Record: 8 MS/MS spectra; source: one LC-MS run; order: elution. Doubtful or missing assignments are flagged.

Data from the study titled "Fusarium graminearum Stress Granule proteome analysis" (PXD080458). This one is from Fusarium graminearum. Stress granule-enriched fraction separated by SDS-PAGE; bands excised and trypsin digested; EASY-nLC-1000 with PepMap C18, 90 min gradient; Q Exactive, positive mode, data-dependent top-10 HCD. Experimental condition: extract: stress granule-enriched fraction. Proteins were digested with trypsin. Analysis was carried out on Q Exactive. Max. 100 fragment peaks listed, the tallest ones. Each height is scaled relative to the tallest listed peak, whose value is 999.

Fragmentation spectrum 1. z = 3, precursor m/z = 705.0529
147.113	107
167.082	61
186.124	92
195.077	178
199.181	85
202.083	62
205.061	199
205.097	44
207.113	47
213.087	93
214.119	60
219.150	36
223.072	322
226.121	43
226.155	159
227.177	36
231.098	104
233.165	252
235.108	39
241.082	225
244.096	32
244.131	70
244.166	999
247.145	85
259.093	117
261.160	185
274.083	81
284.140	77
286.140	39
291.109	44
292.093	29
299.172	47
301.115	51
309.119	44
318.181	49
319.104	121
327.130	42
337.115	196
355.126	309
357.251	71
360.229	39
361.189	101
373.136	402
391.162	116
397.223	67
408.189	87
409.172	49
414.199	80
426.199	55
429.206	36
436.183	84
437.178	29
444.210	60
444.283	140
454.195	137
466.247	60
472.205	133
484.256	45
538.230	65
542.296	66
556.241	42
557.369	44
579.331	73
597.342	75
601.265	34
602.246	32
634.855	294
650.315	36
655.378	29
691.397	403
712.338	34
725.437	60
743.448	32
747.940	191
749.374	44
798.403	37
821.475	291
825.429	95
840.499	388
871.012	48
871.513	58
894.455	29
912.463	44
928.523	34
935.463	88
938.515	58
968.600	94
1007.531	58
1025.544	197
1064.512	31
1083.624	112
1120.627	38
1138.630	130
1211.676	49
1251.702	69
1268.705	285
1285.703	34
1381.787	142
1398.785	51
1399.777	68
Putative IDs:
1. (ac)-ESNVFIIGQDKPWISLPK (prob. 0.90)
Matched intensity: 66%
Cleavages seen: 16 of 17
Annotation: y1 = 147.11, internal NV-28 = 186.12, internal II-28 = 199.18, internal SN = 202.08, internal NV = 214.12, internal VF-28 = 219.15, y2-18 = 226.16, internal II = 227.18, a2 = 231.10, internal FI-28 = 233.17, b2-18 = 241.08, internal QD = 244.10, internal DK = 244.13, y2 = 244.17, internal VF = 247.15, b2 = 259.09, internal FI = 261.16, internal PW = 284.14, internal IGQ = 299.17, internal GQD = 301.12, b3-18 = 355.13, y3 = 357.25, internal VFI = 360.23, internal NVF = 361.19, b3 = 373.14, internal PWI = 397.22, internal IGQD = 414.20, a4 = 444.21, y4 = 444.28, b4-18 = 454.20, b4 = 472.21, internal PWIS = 484.26, y5 = 557.37, y10-18(2+) = 597.34, b5-18 = 601.27, b5-17 = 602.25, y11(2+) = 634.86, y12(2+) = 691.40, y6-18 = 725.44, y6 = 743.45, y13(2+) = 747.94, y14(2+) = 821.48, y7 = 840.50, y15(2+) = 871.01, y15(2+)+i = 871.51, y8 = 968.60, y9 = 1083.62, y10 = 1211.68, y11 = 1268.71, y12 = 1381.79

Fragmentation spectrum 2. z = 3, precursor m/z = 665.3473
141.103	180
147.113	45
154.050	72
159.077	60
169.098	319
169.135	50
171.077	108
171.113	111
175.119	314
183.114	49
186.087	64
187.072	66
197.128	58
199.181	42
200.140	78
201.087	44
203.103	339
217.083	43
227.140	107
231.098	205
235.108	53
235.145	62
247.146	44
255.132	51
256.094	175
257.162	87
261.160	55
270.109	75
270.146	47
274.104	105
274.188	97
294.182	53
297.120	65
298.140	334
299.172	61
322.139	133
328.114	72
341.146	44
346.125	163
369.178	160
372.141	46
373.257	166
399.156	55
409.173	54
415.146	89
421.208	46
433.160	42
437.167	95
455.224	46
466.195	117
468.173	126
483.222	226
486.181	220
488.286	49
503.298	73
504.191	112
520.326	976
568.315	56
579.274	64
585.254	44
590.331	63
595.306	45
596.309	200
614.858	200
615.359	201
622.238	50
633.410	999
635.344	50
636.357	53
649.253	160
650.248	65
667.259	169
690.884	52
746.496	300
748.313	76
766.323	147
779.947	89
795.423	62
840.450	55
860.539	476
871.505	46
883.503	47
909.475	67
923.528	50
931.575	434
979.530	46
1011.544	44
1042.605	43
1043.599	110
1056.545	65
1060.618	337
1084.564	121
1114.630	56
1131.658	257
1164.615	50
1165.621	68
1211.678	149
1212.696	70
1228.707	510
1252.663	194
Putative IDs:
1. SE(me)DSAYVPAEANLIFVVR (prob. 0.85)
Matched intensity: 76%
Cleavages seen: 16 of 17
Annotation: internal PA-28 = 141.10, internal SA = 159.08, internal PA = 169.10, internal VP-28 = 169.14, y1 = 175.12, internal AN = 186.09, internal VP = 197.13, internal AE = 201.09, a2 = 203.10, b2 = 231.10, internal AY = 235.11, internal FV = 247.15, internal DSA-18 = 256.09, y2-17 = 257.16, internal IF = 261.16, internal DSA = 274.10, y2 = 274.19, internal PAE = 298.14, internal ANL = 299.17, internal SAY = 322.14, b3-18 = 328.11, b3 = 346.13, internal PAEA = 369.18, y3 = 373.26, b4-18 = 415.15, internal SAYV = 421.21, b4 = 433.16, internal DSAY = 437.17, internal PAEAN = 483.22, b5-18 = 486.18, internal NLIF = 488.29, y4-17 = 503.30, b5 = 504.19, y4 = 520.33, internal PAEANL = 596.31, y11(2+) = 614.86, y11(2+)+i = 615.36, y5 = 633.41, b6-18 = 649.25, b6 = 667.26, y6 = 746.50, b7-18 = 748.31, b7 = 766.32, y7 = 860.54, y8 = 931.58, y9-18 = 1042.61, y9-17 = 1043.60, y9 = 1060.62, y10-17 = 1114.63, y10 = 1131.66, y11-17 = 1211.68, y11 = 1228.71

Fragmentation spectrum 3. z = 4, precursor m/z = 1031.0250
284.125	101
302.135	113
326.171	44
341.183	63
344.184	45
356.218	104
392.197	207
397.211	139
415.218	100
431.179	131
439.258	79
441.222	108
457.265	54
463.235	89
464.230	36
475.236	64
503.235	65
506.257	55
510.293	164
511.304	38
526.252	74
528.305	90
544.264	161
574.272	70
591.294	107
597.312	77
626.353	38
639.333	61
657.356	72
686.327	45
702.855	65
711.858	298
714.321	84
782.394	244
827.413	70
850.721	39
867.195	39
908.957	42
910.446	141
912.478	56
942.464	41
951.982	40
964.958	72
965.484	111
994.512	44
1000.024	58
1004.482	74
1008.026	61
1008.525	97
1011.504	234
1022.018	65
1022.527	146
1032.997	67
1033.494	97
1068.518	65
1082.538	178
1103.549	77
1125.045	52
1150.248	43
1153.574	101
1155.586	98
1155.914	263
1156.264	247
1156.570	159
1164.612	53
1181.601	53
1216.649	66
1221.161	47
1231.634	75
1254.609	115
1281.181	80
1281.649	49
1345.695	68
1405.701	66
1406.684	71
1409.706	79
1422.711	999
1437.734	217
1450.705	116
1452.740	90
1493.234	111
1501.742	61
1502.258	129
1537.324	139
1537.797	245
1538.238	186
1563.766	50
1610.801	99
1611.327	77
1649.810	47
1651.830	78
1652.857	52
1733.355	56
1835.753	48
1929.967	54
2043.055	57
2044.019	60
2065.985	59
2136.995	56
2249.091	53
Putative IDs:
1. IIETAEPFFAQGQEVVLIAHS(fo)YGGIPATAATQGQGVHER (prob. 0.80)
Annotation: internal ETA-18 = 284.13, internal ETA = 302.14, internal IET-18 = 326.17, internal PATA = 341.18, internal IET = 344.18, b3 = 356.22, internal PFF = 392.20, internal IETA = 415.22, internal ETAE = 431.18, b4-18 = 439.26, y3 = 441.22, b4 = 457.27, internal PFFA = 463.24, y9(2+) = 506.26, b5-18 = 510.29, b5 = 528.31, internal PFFAQ = 591.29, y5 = 597.31, b6-18 = 639.33, b6 = 657.36, y14-18(2+) = 702.86, y14(2+) = 711.86, y7 = 782.39, y8 = 910.45, y9 = 1011.50, y20(2+) = 1033.00, y20(2+)+i = 1033.49, y21(2+) = 1068.52, y10 = 1082.54, y22(2+) = 1125.05, y11 = 1153.57, y33(3+) = 1155.59, y33(3+)+i = 1155.91, y23(2+) = 1181.60, y12 = 1254.61, y14-17 = 1405.70, y14 = 1422.71, y28(2+) = 1437.73, y29-17(2+) = 1493.23, y29(2+) = 1501.74, y31(2+) = 1610.80, y22 = 2249.09

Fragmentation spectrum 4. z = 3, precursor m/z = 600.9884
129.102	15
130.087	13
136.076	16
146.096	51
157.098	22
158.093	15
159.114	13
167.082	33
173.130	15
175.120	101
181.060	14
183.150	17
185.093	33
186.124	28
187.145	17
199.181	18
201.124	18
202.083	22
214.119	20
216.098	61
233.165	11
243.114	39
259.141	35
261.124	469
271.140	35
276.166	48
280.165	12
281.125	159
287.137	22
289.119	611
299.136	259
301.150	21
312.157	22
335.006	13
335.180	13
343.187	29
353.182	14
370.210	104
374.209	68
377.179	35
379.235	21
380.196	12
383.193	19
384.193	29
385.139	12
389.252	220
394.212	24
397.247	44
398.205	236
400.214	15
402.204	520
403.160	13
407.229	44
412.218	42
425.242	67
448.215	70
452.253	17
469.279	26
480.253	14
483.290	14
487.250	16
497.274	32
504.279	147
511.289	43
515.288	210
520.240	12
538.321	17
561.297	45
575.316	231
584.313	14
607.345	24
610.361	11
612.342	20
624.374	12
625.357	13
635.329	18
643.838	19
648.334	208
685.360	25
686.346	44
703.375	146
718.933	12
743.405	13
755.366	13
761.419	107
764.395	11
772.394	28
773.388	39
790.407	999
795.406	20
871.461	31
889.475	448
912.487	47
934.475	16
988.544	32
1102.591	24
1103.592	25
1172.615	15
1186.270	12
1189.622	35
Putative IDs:
1. (+26)-DFLLPSNVVSQADLTR (prob. 0.85)
Matched intensity: 79%
Cleavages seen: 14 of 15
Annotation: internal PS-28 = 157.10, y1-17 = 158.09, internal PS-18 = 167.08, y1 = 175.12, internal PS = 185.09, y3-18(2+) = 186.12, internal SN = 202.08, internal NV = 214.12, internal SQ = 216.10, y2-17 = 259.14, a2 = 261.12, y2 = 276.17, internal PSN-18 = 281.13, internal SQA = 287.14, b2 = 289.12, internal PSN = 299.14, internal SNV = 301.15, y6-18(2+) = 343.19, a3 = 374.21, b3-18 = 384.19, y3 = 389.25, internal PSNV = 398.21, b3 = 402.20, internal LPSN = 412.22, y4-17 = 487.25, b4-18 = 497.27, y4 = 504.28, b4 = 515.29, y5 = 575.32, b5 = 612.34, y12-17(2+) = 635.33, y12(2+) = 643.84, y6-18 = 685.36, y6-17 = 686.35, y6 = 703.38, y7-18 = 772.39, y7-17 = 773.39, y7 = 790.41, b7-18 = 795.41, y8-18 = 871.46, y8 = 889.48, b8 = 912.49, y9 = 988.54, y10 = 1102.59, y10+i = 1103.59, y11 = 1189.62

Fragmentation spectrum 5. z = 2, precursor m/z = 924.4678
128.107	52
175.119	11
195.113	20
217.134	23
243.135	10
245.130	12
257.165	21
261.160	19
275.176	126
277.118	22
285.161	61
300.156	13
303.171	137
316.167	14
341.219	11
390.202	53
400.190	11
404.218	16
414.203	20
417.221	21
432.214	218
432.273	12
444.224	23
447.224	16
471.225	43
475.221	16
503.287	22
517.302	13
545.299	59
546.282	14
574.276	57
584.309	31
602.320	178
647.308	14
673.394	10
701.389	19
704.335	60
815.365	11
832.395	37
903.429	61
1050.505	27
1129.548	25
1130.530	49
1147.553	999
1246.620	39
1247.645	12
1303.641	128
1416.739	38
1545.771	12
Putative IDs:
1. (ac)-LFELGVPFAQGTENQR (prob. 0.80)
Annotation: a1 = 128.11, y1 = 175.12, internal PF-28 = 217.13, internal EL = 243.14, internal PF = 245.13, a2 = 275.18, internal FE = 277.12, b2-18 = 285.16, internal ELG = 300.16, b2 = 303.17, internal PFA = 316.17, internal FEL = 390.20, y3-17 = 400.19, a3 = 404.22, b3-18 = 414.20, y3 = 417.22, b3 = 432.21, internal PFAQ = 444.22, internal FELG = 447.22, a4 = 517.30, b4 = 545.30, y10(2+) = 574.28, b5-18 = 584.31, b5 = 602.32, y5 = 647.31, a6 = 673.39, b6 = 701.39, y6 = 704.34, y7-17 = 815.37, y7 = 832.40, y8 = 903.43, y9 = 1050.51, y10-18 = 1129.55, y10-17 = 1130.53, y10 = 1147.55, y11 = 1246.62, y12 = 1303.64, y13 = 1416.74, b14 = 1545.77

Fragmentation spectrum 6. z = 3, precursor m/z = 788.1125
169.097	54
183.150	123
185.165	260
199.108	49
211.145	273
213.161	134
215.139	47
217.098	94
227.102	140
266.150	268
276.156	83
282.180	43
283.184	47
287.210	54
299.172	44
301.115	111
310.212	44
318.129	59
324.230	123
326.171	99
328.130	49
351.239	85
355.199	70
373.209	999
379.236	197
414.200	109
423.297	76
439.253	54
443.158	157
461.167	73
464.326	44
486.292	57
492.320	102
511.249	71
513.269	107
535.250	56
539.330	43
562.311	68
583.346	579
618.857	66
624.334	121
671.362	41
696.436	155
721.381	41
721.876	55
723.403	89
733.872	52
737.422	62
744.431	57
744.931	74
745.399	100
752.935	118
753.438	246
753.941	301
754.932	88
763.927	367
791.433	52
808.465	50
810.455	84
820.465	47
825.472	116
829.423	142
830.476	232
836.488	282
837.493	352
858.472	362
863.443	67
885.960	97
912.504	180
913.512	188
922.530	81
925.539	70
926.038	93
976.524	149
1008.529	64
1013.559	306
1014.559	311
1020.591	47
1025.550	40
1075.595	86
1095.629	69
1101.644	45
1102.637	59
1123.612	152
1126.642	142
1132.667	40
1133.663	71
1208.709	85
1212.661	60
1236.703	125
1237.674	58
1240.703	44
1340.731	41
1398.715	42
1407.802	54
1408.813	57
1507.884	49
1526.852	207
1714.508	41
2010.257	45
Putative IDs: not identified

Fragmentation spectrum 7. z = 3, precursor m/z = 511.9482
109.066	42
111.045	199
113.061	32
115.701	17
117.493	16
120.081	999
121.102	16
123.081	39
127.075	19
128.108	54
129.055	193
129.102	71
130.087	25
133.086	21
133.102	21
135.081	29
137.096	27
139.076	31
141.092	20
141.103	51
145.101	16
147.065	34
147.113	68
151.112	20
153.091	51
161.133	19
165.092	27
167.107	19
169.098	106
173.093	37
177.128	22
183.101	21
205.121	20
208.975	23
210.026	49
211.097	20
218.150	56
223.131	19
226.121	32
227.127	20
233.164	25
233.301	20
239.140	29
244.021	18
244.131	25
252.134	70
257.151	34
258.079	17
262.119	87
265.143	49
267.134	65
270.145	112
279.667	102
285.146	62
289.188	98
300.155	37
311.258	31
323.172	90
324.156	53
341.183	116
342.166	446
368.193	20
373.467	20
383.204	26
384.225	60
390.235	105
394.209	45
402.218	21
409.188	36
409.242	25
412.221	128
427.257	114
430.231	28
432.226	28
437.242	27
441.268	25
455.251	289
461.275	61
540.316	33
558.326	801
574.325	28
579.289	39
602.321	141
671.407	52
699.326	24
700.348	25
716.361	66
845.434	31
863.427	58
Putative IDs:
1. (ac)-LEGLFNFLPATAAK (prob. 0.85)
Matched intensity: 73%
Cleavages seen: 12 of 13
Annotation: immonium F = 120.08, a1 = 128.11, y1-18 = 129.10, y1-17 = 130.09, internal PA-28 = 141.10, y1 = 147.11, internal PA = 169.10, internal AT = 173.09, y2 = 218.15, internal ATA-18 = 226.12, internal ATA = 244.13, internal PAT-18 = 252.13, a2 = 257.15, internal FN = 262.12, b2-18 = 267.13, internal PAT = 270.15, y6(2+) = 279.67, b2 = 285.15, y3 = 289.19, internal EGL = 300.16, b3-18 = 324.16, internal PATA = 341.18, b3 = 342.17, y4 = 390.24, internal FNF = 409.19, internal PATAA = 412.22, a4 = 427.26, internal GLFN = 432.23, b4-18 = 437.24, b4 = 455.25, y5 = 461.28, y6-18 = 540.32, y6 = 558.33, a5 = 574.33, b5 = 602.32, y7 = 671.41, b6 = 716.36, b7 = 863.43

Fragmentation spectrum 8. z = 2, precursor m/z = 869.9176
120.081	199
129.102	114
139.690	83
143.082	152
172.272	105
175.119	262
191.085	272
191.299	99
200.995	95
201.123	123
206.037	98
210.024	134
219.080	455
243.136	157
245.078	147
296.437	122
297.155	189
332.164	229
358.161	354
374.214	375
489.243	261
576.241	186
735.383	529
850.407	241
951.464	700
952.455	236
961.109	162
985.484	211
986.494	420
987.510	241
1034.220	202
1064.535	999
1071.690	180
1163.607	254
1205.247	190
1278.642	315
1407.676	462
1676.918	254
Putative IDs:
1. SMIEDVITDFVN(deam)AQR (prob. 0.99)
Matched intensity: 65%
Cleavages seen: 11 of 14
Annotation: immonium F = 120.08, y1 = 175.12, a2 = 191.09, b2 = 219.08, internal IE = 243.14, internal ED = 245.08, b3 = 332.16, internal IED = 358.16, y3 = 374.21, y4 = 489.24, b5 = 576.24, y6 = 735.38, y7 = 850.41, y8 = 951.46, y9 = 1064.54, y10 = 1163.61, y11 = 1278.64, y12 = 1407.68